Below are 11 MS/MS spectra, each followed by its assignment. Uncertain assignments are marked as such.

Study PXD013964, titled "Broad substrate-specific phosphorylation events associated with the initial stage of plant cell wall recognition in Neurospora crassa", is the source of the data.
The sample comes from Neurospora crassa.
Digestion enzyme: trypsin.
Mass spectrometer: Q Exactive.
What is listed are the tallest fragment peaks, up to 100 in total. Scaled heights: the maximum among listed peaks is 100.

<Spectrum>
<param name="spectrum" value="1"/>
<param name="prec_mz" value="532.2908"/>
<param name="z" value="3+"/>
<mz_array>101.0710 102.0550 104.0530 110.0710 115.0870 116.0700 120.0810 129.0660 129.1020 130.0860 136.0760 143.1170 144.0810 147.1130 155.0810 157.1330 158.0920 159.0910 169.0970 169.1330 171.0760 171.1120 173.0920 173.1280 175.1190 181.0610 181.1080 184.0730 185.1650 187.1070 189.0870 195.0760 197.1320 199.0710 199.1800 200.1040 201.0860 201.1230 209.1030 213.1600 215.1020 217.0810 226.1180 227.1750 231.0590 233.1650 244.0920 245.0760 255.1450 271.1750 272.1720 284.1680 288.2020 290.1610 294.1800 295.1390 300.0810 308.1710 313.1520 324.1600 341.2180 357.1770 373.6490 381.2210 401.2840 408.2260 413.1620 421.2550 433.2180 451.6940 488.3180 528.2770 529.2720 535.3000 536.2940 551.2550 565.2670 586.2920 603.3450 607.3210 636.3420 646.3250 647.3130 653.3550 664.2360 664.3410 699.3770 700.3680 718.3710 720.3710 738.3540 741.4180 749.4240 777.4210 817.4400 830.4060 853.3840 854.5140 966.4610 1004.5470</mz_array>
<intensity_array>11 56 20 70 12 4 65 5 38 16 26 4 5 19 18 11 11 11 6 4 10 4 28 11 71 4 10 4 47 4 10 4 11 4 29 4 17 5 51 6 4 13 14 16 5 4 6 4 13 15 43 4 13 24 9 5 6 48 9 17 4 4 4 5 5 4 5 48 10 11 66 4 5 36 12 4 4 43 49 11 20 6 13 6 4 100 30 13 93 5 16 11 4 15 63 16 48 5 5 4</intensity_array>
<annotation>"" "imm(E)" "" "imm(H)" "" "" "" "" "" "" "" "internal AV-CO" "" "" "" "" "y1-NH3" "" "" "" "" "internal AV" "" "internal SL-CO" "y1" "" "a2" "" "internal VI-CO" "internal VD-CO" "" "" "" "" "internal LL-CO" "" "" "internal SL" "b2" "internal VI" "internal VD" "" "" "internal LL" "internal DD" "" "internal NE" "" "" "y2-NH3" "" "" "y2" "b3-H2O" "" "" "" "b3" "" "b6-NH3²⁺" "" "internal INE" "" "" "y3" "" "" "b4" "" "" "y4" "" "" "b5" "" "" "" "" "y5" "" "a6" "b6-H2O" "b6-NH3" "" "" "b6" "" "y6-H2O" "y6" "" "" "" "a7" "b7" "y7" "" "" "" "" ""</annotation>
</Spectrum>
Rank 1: HAVINELVDDSLLR isolated at M+1 - high, 99%
Share of listed intensity explained: 58%; Organism: Neurospora crassa

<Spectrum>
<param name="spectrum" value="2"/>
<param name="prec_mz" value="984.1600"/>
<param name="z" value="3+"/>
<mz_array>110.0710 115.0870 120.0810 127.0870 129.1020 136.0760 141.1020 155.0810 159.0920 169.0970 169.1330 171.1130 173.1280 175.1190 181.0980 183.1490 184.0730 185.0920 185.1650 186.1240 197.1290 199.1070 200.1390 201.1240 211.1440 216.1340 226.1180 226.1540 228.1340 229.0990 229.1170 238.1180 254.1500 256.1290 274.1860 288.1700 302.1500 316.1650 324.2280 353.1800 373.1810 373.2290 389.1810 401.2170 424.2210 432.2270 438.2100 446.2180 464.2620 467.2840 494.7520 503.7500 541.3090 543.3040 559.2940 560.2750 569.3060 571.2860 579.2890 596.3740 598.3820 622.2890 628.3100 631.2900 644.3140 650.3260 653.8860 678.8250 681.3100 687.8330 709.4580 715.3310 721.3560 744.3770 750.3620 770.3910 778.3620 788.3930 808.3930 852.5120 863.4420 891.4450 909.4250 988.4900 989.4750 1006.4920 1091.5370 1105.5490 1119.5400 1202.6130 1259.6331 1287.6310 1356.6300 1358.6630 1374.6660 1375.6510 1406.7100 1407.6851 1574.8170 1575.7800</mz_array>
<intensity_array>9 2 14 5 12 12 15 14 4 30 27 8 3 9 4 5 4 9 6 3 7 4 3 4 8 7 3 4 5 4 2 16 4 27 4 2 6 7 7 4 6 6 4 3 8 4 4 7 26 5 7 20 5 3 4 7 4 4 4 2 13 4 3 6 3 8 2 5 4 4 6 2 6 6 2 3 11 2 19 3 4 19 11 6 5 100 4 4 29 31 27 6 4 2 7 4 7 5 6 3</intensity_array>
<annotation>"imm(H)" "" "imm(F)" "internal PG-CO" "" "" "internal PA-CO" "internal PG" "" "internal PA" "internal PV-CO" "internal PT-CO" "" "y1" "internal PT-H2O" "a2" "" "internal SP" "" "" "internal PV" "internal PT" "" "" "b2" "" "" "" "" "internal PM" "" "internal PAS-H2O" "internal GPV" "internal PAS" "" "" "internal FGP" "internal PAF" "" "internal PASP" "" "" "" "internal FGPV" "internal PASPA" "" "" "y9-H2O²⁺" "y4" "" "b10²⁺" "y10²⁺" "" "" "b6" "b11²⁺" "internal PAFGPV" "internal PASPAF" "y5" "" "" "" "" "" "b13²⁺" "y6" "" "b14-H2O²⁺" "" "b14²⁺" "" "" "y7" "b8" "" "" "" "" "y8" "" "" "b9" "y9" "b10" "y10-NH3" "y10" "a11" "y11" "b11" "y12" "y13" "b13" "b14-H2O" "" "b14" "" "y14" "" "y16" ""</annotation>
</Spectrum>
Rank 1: IPGPGHGQFPMPASPAFGPVPTSAADFAAR isolated at M+2 - high, 99%
Share of listed intensity explained: 76%; Organism: Neurospora crassa

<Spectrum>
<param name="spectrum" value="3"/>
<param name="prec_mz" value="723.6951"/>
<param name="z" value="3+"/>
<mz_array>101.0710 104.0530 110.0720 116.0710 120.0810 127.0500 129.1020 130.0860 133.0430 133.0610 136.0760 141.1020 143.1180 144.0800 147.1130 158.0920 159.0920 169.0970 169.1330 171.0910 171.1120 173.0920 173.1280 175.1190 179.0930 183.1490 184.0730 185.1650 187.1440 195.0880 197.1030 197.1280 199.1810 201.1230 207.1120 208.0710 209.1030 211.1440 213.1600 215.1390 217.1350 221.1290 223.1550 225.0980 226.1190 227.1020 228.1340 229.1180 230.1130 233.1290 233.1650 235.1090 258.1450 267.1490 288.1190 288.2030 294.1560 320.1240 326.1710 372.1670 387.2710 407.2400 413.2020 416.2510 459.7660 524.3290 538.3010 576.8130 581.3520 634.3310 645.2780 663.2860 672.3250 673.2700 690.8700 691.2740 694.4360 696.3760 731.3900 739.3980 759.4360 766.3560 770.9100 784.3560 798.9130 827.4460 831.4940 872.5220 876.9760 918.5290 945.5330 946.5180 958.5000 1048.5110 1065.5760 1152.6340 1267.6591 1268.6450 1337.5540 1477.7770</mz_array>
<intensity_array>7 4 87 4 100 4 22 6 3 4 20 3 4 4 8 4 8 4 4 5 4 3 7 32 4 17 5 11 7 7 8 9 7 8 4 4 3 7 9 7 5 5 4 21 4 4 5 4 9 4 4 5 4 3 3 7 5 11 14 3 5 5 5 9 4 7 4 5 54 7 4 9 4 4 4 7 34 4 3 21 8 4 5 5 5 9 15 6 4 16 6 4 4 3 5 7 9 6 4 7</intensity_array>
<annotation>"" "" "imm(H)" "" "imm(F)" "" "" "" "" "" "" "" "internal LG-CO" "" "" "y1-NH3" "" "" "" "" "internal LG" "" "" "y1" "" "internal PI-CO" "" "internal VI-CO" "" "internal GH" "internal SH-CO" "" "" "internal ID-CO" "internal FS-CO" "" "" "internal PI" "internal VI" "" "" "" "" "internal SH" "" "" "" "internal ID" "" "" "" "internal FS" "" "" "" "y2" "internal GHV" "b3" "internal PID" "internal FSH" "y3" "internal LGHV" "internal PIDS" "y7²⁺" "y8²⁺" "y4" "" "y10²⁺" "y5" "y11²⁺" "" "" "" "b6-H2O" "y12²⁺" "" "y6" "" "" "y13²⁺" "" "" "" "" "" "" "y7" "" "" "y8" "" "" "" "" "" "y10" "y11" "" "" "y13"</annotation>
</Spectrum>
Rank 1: GDFFSHPIDSFSHLGHVIR isolated at M+1 - high, 99%
Share of listed intensity explained: 64%; Organism: Neurospora crassa

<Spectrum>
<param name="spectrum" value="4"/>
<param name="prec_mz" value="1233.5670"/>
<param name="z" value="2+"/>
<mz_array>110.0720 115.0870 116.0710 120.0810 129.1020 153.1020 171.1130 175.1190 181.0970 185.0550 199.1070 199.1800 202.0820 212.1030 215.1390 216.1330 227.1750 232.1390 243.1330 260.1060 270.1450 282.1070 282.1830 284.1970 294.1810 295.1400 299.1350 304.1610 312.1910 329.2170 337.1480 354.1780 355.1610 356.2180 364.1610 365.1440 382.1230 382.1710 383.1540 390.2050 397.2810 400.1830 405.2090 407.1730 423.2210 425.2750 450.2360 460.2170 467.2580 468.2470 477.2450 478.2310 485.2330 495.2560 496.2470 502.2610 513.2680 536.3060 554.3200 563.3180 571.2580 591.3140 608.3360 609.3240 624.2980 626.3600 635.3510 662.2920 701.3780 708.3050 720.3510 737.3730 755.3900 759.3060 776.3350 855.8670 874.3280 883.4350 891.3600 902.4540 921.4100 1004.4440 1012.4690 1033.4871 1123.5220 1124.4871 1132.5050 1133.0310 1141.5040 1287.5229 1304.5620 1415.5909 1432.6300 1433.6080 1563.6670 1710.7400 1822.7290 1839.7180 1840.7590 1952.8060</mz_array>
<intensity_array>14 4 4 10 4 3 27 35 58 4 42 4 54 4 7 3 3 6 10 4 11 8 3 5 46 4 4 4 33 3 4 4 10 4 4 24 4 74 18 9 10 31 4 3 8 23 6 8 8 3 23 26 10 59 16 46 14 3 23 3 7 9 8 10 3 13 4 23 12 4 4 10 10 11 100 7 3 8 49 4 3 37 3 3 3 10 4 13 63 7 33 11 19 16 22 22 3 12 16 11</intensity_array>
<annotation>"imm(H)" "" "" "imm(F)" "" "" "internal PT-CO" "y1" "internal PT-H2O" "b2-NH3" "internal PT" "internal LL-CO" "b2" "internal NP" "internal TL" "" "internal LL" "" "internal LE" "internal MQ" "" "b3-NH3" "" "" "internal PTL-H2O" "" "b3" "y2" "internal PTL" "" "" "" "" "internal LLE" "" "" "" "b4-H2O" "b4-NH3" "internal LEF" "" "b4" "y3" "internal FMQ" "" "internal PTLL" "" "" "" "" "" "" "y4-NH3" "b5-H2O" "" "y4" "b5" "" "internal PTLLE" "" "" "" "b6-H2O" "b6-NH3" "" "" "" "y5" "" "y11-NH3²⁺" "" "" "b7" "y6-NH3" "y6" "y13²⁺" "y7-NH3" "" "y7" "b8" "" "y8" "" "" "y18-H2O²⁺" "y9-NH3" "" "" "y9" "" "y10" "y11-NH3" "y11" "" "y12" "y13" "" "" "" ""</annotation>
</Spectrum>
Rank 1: SNPTLLEFMQYHIDNC[+57.0215]PTER isolated at M+1 - high, 99%
Share of listed intensity explained: 75%; Organism: Neurospora crassa

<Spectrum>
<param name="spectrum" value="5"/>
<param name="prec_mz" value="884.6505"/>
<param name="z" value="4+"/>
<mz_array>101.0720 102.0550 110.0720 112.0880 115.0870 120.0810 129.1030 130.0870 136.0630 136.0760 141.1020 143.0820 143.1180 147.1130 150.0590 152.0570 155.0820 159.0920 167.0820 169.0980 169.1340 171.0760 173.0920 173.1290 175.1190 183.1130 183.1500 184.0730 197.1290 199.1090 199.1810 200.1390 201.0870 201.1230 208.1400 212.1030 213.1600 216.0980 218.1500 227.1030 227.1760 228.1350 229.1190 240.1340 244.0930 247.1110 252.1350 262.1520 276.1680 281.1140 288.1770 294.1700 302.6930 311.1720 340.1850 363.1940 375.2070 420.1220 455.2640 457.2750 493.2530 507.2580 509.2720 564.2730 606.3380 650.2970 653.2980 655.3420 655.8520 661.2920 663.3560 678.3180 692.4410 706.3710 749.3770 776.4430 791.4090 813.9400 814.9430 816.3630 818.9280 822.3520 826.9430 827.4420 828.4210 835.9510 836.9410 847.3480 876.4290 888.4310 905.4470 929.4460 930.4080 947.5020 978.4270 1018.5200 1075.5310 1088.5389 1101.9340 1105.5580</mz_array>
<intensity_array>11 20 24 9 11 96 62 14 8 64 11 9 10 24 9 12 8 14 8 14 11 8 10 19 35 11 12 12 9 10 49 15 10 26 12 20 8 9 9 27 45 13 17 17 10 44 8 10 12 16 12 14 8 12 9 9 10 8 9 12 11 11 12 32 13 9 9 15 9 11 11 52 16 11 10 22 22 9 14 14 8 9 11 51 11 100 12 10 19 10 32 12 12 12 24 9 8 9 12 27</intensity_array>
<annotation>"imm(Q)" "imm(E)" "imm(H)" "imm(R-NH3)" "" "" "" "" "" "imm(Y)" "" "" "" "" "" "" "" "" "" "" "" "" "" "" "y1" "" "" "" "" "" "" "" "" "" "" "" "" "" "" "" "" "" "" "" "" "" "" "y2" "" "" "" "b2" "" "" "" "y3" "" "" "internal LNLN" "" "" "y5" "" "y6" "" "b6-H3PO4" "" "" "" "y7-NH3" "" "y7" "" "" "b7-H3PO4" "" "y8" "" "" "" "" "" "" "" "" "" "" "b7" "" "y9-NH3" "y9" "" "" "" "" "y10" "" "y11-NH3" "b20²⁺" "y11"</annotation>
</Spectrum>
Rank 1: RHS[+79.9663]TGEVTQGDSSGYQSTEDLISLNLNGGSTSR isolated at M+2 - low, 55% or RHST[+79.9663]GEVTQGDSSGYQSTEDLISLNLNGGSTSR isolated at M+2 - very low, 25% or something unlisted - very low, 20%

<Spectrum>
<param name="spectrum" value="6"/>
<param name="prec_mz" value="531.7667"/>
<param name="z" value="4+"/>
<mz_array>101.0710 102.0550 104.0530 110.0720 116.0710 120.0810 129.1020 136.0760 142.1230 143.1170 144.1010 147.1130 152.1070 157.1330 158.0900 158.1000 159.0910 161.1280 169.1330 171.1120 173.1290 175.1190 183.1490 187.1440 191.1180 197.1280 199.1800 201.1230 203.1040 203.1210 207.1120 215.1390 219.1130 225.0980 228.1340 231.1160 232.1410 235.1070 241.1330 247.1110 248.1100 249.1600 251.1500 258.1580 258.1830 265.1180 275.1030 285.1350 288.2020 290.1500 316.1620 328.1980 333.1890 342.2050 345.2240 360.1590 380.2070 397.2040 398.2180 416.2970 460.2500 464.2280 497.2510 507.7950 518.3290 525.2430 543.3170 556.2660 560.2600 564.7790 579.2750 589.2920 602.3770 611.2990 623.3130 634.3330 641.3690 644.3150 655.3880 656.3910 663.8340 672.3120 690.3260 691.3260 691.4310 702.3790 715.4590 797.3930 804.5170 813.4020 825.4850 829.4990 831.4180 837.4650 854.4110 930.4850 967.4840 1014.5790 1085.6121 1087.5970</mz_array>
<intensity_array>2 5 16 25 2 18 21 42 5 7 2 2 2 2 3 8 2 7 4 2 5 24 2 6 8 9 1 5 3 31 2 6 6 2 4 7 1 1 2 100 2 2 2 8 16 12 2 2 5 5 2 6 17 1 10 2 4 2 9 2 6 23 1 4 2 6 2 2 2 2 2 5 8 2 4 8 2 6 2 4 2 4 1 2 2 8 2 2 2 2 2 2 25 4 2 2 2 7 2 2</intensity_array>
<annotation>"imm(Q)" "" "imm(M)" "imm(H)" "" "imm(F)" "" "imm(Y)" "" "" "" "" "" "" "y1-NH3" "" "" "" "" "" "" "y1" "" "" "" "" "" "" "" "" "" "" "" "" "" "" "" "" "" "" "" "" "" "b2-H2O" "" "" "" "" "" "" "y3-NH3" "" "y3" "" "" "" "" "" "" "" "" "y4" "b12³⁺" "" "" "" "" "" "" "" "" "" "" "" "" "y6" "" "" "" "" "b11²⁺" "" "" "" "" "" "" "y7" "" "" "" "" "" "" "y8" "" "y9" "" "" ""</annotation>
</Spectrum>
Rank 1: KFDLYQHSHLGYGLMSAR isolated at M+1 - fairly high, 85% or something unlisted - very low, 15%
Share of listed intensity explained: 29%; Organism: Neurospora crassa

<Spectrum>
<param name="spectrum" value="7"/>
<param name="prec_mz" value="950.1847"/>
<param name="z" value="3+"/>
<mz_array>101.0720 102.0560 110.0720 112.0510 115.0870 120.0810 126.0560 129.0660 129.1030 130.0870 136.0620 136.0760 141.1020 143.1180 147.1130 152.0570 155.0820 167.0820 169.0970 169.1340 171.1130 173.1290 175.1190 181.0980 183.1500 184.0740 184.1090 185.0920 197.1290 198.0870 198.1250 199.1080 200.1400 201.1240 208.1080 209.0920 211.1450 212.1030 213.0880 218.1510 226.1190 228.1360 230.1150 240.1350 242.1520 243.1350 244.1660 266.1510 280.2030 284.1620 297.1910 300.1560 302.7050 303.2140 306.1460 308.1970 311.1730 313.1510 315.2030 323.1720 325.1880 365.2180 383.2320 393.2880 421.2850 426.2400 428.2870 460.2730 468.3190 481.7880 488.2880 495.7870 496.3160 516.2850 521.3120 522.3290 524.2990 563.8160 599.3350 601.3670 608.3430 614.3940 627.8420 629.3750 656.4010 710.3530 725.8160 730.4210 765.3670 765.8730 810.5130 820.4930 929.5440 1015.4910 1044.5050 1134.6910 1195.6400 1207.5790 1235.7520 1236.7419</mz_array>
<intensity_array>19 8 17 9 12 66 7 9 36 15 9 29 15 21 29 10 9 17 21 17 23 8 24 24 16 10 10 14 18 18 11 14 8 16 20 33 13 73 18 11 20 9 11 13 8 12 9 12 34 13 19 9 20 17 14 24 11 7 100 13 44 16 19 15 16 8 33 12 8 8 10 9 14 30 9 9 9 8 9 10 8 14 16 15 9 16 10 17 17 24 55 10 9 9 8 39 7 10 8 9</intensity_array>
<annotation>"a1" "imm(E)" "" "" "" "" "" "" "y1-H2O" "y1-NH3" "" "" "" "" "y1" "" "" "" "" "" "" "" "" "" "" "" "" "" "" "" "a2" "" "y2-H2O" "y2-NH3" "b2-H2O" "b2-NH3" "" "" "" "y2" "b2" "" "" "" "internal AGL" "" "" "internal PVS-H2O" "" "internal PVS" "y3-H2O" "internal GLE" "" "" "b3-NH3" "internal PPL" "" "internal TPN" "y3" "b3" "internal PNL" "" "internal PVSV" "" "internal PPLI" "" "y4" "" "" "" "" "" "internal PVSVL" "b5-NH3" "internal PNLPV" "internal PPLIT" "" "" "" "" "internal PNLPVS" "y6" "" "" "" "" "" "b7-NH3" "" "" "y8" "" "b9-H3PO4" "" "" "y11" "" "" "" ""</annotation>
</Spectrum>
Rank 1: QPPPLITS[+79.9663]LQSAGLETPNLPVSVLPAK isolated at M+1 - low, 55% or QPPPLIT[+79.9663]SLQSAGLETPNLPVSVLPAK isolated at M+1 - very low, 15% or QPPPLITSLQS[+79.9663]AGLETPNLPVSVLPAK isolated at M+1 - very low, 15%
Organism: Neurospora crassa

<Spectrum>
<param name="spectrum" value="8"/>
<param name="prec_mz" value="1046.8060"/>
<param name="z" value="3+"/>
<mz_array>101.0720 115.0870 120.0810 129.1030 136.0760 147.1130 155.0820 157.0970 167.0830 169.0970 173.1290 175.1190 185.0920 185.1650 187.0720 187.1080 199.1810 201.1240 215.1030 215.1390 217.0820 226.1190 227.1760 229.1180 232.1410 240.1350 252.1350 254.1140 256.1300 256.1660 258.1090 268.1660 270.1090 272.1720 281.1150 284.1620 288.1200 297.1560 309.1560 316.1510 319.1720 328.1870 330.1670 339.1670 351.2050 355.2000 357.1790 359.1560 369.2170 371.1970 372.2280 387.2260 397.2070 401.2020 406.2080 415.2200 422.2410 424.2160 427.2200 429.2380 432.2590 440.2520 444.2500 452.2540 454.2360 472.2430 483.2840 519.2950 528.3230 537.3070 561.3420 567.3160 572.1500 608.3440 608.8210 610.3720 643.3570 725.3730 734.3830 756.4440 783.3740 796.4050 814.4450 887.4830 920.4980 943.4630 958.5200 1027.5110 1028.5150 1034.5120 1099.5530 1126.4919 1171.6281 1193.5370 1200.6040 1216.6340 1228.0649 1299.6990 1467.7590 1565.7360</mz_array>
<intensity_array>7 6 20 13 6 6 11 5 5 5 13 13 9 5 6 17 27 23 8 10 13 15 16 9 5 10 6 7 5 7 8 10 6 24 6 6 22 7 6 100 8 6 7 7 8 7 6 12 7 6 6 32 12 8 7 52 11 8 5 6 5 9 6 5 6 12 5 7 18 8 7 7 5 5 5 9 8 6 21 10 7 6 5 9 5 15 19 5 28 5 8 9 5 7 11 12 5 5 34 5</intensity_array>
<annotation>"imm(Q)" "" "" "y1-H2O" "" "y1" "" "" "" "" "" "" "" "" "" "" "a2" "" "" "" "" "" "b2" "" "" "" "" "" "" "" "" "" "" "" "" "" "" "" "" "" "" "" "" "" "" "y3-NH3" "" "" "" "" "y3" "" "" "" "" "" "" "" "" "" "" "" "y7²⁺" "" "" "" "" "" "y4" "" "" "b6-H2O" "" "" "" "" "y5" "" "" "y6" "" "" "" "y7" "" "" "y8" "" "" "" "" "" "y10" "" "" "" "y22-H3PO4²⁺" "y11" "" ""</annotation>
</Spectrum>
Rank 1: LLTDAAPS[+79.9663]DDEDEGDLTQNVAMIDRPQK isolated at M+1 - low, 50% or LLTDAAPSDDEDEGDLT[+79.9663]QNVAMIDRPQK isolated at M+1 - very low, 35% or LLT[+79.9663]DAAPSDDEDEGDLTQNVAMIDRPQK isolated at M+1 - very low, 5%
Organism: Neurospora crassa

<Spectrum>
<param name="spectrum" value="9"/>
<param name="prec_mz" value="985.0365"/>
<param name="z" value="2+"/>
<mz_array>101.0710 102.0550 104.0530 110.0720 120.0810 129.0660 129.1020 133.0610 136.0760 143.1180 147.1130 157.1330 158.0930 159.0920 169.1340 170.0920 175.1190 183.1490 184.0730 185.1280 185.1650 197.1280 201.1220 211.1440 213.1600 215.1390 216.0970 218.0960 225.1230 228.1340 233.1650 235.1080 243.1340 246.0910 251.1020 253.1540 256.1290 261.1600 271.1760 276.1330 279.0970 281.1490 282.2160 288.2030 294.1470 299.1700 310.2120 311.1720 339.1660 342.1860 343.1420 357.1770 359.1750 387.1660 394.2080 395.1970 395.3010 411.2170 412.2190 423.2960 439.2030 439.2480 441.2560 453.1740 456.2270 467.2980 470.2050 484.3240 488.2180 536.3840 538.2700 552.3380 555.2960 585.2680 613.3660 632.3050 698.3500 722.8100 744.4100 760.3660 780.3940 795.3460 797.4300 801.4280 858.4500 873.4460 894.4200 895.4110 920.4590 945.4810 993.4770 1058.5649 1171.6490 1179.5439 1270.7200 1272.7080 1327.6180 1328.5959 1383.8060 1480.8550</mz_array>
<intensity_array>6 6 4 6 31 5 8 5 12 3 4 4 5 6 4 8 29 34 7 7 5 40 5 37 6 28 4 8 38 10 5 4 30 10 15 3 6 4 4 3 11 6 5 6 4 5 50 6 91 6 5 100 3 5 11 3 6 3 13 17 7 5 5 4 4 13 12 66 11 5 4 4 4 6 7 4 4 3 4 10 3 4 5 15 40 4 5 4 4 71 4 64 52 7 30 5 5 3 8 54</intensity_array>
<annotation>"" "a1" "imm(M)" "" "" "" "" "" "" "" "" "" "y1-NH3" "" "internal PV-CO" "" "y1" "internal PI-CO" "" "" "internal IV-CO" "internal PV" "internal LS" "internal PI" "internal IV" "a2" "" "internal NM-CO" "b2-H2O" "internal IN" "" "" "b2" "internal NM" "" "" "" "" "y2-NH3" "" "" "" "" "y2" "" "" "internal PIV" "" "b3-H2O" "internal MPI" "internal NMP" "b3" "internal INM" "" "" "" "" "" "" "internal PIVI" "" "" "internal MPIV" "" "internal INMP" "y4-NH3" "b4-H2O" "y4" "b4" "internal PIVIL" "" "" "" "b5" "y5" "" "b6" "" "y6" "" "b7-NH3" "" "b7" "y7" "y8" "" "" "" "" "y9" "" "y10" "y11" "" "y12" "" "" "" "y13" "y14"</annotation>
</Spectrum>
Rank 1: EINMPIVILSGGMEPVIR isolated at M+1 - high, 99%
Share of listed intensity explained: 77%; Organism: Neurospora crassa

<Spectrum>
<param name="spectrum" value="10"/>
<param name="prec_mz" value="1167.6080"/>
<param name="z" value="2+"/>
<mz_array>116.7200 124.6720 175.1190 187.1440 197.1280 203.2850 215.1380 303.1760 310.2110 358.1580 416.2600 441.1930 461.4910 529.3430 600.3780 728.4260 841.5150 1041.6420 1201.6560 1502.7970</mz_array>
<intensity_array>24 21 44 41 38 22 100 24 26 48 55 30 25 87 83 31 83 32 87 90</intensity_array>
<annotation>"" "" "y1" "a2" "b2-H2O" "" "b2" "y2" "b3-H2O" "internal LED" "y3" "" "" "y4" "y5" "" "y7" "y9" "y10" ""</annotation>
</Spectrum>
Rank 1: ITLEDMQTSLC[+57.0215]TVLQAIIQR isolated at M+1 - low, 60% or ITLEDMQ[+0.9840]TSLC[+57.0215]TVLQAIIQR - very low, 25%
Organism: Neurospora crassa

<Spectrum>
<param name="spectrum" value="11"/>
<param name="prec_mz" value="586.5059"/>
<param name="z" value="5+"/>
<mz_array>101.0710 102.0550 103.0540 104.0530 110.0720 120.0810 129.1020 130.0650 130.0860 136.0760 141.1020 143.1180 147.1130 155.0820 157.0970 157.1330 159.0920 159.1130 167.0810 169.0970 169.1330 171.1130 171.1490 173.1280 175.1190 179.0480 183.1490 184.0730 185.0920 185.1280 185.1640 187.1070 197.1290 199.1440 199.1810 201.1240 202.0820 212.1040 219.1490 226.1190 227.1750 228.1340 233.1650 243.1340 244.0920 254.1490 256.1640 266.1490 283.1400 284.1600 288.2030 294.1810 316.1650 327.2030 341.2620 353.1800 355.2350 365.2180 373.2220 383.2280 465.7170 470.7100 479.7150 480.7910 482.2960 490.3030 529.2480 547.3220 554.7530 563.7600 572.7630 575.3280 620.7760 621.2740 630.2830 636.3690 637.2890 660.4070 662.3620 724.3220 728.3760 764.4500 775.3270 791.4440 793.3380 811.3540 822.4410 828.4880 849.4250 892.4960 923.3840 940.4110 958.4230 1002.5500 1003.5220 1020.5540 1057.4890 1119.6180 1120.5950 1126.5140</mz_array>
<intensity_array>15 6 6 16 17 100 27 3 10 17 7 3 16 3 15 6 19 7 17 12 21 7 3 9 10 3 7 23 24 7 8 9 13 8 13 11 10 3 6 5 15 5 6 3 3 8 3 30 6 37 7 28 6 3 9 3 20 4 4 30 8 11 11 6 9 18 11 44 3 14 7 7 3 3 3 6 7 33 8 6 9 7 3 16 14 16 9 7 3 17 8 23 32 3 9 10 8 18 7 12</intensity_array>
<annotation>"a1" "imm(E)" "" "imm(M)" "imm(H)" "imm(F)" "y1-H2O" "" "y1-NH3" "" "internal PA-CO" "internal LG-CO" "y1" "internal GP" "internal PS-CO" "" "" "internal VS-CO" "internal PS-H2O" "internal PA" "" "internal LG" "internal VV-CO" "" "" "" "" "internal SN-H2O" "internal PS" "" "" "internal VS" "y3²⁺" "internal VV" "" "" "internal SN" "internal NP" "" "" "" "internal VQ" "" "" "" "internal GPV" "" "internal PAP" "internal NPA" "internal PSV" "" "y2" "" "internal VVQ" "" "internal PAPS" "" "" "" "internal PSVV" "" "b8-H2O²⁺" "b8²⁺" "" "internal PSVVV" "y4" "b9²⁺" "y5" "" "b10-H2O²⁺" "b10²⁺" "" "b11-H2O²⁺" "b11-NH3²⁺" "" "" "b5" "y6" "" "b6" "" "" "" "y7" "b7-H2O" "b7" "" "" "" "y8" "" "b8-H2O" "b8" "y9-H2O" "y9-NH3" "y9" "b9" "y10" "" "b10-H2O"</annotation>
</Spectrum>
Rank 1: QLHEESSFVSNPAPSVVVQTMLGPVFK isolated at M+1 - fairly high, 85% or QLHEESSFVSN[+0.9840]PAPSVVVQTMLGPVFK - very low, 15%
Share of listed intensity explained: 73%; Organism: Neurospora crassa